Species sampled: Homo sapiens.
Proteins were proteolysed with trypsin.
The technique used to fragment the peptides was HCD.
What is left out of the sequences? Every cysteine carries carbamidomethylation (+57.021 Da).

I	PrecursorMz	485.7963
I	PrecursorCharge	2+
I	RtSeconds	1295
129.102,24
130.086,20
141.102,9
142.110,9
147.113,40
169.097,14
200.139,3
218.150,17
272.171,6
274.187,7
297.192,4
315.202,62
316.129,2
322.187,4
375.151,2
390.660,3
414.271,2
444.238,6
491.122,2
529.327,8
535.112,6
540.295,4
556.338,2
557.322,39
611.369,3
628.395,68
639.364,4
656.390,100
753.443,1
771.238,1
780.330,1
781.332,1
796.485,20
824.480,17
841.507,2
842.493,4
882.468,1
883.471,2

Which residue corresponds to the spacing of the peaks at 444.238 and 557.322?
It works out to 113.084, which fits leucine or isoleucine (L/I) (residue mass 113.084).

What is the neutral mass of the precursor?
Result 969.578 Da; calc: (m/z − 1.00728) × 2.

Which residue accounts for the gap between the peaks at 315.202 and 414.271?
gap=99.069; residue=valine (V); residue mass=99.068

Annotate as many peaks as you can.
b6 = 656.390, a6 = 628.395, y3 = 315.202, y1 = 147.113, b5 = 557.322, y1-H2O = 129.102, y1-NH3 = 130.086, a8 = 796.485, y2 = 218.150, b8 = 824.480, int. PA = 169.097, int. PA-CO = 141.102, a5 = 529.327, b4 = 444.238, y3-H2O = 297.192, b6-NH3 = 639.364, b5-NH3 = 540.295, y2-H2O = 200.139, y4 = 414.271, b7 = 753.443

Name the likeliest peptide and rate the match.
RVMGLVPAK
Chance of being right: 0.99

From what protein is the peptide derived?
Fatty acid synthase (FASN, P49327), residues 1612 to 1620.